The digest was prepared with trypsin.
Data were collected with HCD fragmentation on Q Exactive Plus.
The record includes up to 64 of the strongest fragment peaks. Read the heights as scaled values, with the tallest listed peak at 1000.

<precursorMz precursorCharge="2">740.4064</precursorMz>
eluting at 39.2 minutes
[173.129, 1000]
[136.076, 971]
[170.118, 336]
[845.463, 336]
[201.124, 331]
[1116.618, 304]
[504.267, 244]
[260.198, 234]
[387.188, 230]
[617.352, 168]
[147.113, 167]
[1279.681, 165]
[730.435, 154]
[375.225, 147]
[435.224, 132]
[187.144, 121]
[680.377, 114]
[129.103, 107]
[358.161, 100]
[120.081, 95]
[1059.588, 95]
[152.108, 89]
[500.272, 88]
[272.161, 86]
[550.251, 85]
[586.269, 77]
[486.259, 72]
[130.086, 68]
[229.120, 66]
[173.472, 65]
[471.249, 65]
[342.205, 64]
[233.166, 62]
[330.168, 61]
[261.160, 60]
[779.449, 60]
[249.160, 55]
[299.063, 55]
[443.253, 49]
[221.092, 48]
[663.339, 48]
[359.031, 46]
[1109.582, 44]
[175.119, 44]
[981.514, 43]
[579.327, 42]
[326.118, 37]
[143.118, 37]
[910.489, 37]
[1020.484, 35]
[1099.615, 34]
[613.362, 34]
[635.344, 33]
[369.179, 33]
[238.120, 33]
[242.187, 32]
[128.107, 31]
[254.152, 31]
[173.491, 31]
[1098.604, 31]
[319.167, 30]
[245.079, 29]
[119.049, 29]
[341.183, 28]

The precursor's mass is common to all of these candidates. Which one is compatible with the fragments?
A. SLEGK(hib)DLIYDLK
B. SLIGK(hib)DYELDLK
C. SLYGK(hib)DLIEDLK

Choice C, SLYGK(hib)DLIEDLK. Matched b and y fragment ions: 7 for A, 7 for B and 12 for C.

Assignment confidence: high, 90%
Peak assignments: 129.103 -> y1-H2O, 130.086 -> y1-NH3, 136.076 -> Imm-Y, 147.113 -> y1, 173.129 -> a2, 201.124 -> b2, 221.092 -> int(YG), 229.120 -> int(DL), 242.187 -> y2-H2O, 245.079 -> int(ED), 260.198 -> y2, 272.161 -> int(GK(hib)), 330.168 -> int(K(hib)D), 342.205 -> int(DLI), 358.161 -> int(IED), 375.225 -> y3, 387.188 -> int(GK(hib)D), 435.224 -> int(YGK(hib)), 443.253 -> int(K(hib)DL), 471.249 -> int(DLIE), 486.259 -> y4-H2O, 500.272 -> int(GK(hib)DL), 504.267 -> y4, 550.251 -> int(YGK(hib)D), 617.352 -> y5, 635.344 -> b5, 730.435 -> y6, 845.463 -> y7, 1059.588 -> y8, 1098.604 -> y9-H2O, 1099.615 -> y9-H2O M+1, 1116.618 -> y9, 1279.681 -> y10